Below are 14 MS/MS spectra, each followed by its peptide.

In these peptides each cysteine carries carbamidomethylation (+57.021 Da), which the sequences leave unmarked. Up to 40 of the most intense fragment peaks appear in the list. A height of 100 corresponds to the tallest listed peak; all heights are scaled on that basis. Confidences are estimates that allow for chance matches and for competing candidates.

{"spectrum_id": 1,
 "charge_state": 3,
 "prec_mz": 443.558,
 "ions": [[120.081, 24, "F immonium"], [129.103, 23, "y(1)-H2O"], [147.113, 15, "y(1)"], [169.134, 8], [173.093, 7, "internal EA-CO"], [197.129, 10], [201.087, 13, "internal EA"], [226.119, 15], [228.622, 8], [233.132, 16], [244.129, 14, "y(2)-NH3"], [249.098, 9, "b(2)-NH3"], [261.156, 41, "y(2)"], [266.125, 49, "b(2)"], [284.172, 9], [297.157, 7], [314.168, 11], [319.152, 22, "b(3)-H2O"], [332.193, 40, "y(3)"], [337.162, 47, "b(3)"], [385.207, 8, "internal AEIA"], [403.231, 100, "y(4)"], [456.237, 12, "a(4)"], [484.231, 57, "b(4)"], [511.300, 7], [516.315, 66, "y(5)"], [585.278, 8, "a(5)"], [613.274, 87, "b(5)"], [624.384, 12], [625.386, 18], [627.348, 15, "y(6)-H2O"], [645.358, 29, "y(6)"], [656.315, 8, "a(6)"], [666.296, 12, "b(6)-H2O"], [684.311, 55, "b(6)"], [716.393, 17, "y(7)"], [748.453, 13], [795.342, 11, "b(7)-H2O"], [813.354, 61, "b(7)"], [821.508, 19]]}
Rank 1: HQAFEAEIAANK
P(correct): 99%
Measured neutral mass: 1327.652 Da

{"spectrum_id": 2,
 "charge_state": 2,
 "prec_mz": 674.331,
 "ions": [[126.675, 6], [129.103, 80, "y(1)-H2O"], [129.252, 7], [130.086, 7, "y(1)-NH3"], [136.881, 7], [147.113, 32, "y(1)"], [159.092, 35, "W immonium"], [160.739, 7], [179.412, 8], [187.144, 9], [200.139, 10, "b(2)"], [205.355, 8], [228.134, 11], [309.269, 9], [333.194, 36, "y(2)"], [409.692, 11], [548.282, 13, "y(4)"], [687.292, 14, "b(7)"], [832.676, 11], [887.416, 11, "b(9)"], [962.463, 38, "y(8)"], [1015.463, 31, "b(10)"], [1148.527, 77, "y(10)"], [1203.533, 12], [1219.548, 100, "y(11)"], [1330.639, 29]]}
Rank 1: KAGEGEDLSQWK
P(correct): 99%
Measured neutral mass: 1346.647 Da

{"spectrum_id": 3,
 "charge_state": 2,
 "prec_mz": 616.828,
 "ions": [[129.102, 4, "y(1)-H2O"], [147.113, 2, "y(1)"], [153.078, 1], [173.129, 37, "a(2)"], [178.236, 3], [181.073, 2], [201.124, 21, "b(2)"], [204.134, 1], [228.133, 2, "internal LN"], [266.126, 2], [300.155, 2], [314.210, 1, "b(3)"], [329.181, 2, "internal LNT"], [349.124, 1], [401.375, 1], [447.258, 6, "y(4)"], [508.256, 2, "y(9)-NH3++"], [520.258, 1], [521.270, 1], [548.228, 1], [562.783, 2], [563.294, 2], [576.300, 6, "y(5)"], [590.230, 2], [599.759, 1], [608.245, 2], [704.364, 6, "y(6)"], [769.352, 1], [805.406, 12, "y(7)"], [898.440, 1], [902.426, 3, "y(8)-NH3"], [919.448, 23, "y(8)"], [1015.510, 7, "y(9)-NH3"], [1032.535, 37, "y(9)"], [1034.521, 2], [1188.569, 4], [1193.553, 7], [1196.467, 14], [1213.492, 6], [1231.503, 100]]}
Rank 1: TVLNTQESNVK
P(correct): 99%
Protein match: Fibrillin-1-like (LOC113507721, A0A7E5X1A9)
Protein positions: 68-78
Taxon: Trichoplusia ni
Measured neutral mass: 1231.641 Da

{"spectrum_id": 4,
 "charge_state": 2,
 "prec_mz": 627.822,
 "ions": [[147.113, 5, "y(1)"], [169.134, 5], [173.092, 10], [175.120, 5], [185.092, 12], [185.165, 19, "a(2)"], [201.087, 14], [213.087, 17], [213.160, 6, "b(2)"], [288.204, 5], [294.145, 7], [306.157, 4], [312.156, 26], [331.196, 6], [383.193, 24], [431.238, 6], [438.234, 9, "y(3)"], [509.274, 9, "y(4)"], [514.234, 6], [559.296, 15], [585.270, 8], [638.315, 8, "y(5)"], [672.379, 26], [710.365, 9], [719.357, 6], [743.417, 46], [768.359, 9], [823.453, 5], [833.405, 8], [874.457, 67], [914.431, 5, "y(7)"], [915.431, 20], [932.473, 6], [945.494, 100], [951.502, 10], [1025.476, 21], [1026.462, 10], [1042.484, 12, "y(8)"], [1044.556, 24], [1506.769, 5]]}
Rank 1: LVQFEEAYQK
P(correct): 99%
Measured neutral mass: 1253.629 Da

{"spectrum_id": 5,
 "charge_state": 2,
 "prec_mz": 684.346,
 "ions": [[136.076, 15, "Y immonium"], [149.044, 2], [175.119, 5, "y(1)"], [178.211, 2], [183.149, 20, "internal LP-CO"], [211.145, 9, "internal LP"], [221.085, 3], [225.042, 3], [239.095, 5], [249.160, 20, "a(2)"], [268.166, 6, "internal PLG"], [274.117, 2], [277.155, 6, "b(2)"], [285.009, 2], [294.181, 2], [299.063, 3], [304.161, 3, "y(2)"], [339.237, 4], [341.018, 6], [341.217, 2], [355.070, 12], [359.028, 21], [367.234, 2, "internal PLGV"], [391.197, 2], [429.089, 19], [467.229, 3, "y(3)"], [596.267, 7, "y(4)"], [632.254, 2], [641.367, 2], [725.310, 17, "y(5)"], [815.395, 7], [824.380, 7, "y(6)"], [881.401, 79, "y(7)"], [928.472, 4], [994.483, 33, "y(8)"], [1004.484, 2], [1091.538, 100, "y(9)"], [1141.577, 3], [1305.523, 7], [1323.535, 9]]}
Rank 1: YLPLGVEEYER
P(correct): 99%
Protein match: Very long-chain fatty acid transport protein (LOC113501234, A0A7E5WD54)
Protein positions: 633-643
Taxon: Trichoplusia ni
Measured neutral mass: 1366.677 Da

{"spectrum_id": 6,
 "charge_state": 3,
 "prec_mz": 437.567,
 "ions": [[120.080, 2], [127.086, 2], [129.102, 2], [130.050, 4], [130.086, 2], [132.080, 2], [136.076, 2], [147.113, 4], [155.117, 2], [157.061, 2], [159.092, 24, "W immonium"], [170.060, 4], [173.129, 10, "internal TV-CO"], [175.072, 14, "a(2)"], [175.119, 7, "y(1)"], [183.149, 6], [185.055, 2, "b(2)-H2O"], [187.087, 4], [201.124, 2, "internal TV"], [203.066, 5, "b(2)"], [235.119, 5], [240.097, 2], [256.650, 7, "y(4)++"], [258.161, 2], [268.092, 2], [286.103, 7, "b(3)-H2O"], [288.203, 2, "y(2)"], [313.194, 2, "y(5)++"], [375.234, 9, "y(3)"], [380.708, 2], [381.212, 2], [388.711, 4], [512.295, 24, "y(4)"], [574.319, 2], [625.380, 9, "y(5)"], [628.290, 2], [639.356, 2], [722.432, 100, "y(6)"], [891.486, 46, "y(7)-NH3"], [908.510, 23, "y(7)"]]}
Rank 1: DSTVWPLHSLR
P(correct): 99%
Measured neutral mass: 1309.679 Da

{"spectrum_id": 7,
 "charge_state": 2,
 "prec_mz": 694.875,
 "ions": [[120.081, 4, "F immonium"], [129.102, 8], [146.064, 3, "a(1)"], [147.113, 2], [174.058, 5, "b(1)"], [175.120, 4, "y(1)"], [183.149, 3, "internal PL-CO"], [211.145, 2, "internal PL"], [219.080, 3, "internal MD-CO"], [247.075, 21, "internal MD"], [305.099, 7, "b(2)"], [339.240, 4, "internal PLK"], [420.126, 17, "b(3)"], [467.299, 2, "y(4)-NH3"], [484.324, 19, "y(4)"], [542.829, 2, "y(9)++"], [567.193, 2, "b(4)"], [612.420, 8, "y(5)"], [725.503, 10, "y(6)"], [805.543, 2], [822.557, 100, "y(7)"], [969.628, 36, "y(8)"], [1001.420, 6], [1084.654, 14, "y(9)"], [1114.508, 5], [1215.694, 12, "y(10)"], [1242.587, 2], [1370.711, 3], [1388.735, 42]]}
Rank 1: [Acetyl]-MMDFPLKPVIR
P(correct): 99%
Protein match: Protein FAM57A (LOC113500447, A0A7E5W8P3)
Protein positions: 1-11
Taxon: Trichoplusia ni
Measured neutral mass: 1387.735 Da

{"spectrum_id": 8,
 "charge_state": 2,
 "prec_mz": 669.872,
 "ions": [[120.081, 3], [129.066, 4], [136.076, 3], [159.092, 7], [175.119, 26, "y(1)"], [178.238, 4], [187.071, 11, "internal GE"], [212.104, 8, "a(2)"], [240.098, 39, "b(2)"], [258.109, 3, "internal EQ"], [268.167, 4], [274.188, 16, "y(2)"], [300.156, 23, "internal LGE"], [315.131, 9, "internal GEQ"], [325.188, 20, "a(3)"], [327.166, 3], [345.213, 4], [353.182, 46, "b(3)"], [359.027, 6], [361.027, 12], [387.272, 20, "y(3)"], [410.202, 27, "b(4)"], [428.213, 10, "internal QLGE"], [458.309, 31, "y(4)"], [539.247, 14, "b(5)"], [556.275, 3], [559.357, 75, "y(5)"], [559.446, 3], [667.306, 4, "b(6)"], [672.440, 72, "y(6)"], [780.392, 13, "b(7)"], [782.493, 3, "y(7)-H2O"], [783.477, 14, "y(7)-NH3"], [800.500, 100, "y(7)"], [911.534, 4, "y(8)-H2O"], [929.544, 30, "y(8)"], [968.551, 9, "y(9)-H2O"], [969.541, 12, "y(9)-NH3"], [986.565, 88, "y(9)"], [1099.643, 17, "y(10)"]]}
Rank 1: [Gln->pyro-Glu]-QQLGEQLTALVR
P(correct): 99%
Protein match: CLIP-associating protein isoform X1 (LOC113500354, A0A7E5W8E6)
Protein positions: 26-37
Taxon: Trichoplusia ni
Measured neutral mass: 1337.729 Da

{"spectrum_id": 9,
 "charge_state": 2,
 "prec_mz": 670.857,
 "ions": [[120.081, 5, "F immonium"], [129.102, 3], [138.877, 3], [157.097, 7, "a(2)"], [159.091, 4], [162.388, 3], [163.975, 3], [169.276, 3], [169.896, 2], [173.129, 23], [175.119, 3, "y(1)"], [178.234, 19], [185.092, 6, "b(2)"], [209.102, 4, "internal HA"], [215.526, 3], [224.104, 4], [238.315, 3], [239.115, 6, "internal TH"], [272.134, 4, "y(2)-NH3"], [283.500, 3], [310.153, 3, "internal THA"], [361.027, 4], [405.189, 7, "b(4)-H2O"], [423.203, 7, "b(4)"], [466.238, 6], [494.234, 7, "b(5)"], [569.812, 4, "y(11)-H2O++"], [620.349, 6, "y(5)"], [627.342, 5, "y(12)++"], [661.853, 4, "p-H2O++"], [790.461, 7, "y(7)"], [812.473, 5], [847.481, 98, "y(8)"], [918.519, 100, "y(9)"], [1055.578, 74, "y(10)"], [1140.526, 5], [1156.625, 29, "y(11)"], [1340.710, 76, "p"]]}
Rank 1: SPTHAGGLFAINR
P(correct): 99%
Measured neutral mass: 1339.699 Da

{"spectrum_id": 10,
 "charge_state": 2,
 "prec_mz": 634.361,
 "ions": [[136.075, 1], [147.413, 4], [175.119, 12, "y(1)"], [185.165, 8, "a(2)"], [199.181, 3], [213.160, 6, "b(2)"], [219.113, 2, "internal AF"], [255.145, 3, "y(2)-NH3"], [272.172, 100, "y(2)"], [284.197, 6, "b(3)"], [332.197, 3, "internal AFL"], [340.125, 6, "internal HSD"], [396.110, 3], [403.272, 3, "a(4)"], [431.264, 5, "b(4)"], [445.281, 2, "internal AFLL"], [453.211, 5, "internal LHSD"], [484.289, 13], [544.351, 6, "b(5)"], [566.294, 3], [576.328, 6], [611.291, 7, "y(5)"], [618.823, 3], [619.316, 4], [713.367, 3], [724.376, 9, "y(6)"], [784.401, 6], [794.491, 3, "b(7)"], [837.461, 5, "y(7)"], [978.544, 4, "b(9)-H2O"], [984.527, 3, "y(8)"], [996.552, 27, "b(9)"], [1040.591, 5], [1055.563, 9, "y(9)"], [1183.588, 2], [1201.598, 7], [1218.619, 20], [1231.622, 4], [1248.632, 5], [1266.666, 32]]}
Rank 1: LVAFLLHSDPR
P(correct): 99%
Protein match: Speckle targeted PIP5K1A-regulated poly(A) polymerase-like (LOC113496117, A0A7E5VRX5)
Protein positions: 322-332
Taxon: Trichoplusia ni
Measured neutral mass: 1266.707 Da

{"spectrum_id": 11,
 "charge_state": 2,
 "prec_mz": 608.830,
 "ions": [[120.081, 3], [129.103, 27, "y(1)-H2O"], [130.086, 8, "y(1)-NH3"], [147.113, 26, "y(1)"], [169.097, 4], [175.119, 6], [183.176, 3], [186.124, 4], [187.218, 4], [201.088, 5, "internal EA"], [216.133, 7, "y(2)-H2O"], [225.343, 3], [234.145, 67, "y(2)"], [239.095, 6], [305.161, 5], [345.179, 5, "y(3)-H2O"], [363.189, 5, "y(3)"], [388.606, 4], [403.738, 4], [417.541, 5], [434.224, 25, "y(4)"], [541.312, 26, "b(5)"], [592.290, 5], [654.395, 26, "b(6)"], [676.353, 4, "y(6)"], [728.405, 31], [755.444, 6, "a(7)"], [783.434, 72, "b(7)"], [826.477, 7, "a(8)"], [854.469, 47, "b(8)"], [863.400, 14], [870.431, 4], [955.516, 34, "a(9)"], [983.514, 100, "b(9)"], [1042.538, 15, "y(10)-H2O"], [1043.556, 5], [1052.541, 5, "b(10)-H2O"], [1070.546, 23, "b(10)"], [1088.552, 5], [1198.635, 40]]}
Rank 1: RAALELEAESK
P(correct): 99%
Protein match: Methyltransferase C9orf114 (LOC113500439, A0A7E5W8N0)
Protein positions: 38-48
Taxon: Trichoplusia ni
Measured neutral mass: 1215.645 Da

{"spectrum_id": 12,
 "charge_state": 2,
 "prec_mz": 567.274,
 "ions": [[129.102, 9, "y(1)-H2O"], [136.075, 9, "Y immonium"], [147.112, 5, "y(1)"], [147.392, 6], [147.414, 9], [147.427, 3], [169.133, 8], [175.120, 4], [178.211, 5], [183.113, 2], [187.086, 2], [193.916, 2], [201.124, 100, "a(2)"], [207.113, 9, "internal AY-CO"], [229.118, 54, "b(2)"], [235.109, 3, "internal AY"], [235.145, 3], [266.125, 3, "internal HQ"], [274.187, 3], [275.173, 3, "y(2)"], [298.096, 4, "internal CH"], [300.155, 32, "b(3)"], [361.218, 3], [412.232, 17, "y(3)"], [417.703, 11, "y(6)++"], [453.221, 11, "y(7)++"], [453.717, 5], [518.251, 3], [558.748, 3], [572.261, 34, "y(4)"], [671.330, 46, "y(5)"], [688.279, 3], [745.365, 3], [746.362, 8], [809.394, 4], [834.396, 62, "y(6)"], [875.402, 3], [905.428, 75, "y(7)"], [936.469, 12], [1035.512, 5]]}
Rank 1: DLAYVCHQK
P(correct): 99%
Measured neutral mass: 1132.533 Da

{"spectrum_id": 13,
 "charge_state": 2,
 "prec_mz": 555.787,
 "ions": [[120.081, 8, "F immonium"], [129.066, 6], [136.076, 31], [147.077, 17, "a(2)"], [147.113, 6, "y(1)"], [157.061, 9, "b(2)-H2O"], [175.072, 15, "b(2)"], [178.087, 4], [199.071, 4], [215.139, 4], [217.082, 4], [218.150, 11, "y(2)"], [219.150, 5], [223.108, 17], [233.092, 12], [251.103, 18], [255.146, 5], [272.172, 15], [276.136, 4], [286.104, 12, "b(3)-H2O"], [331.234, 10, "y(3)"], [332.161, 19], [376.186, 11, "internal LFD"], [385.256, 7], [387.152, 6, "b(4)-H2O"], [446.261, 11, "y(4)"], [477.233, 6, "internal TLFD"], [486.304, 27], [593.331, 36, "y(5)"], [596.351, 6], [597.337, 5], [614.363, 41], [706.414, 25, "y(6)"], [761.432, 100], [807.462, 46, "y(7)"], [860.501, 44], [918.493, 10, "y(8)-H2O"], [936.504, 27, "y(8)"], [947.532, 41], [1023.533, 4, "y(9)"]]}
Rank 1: SSETLFDIAK
P(correct): 99%
Protein match: N-terminal kinase-like protein (LOC113498919, A0A7E5W421)
Protein positions: 54-63
Taxon: Trichoplusia ni
Measured neutral mass: 1109.559 Da

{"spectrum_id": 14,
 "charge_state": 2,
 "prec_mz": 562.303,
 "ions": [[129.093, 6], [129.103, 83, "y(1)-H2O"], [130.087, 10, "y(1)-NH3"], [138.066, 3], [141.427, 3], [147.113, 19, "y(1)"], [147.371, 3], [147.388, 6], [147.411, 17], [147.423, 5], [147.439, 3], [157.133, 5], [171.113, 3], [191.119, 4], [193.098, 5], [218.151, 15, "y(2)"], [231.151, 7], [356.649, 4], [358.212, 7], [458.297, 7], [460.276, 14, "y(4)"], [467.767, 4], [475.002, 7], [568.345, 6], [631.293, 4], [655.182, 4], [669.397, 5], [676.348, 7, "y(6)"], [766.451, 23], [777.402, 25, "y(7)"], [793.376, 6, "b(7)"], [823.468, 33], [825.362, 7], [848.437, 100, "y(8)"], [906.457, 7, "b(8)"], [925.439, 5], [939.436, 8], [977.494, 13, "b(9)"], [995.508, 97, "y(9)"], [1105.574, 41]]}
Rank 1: KFATTDELAK
P(correct): 99%
Protein match: Protein CDV3 homolog (LOC113504094, A0A7E5WMP0)
Protein positions: 21-30
Taxon: Trichoplusia ni
Measured neutral mass: 1122.591 Da

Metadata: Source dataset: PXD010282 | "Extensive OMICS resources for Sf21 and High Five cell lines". The study's record names Spodoptera frugiperda and Trichoplusia ni. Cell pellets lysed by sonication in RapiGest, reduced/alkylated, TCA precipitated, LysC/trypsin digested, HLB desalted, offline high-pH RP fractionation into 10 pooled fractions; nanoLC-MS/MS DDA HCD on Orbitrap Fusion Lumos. Digestion protease: trypsin. The peak lists were processed by MaxQuant, which moves fragments of known charge to their 1+ m/z.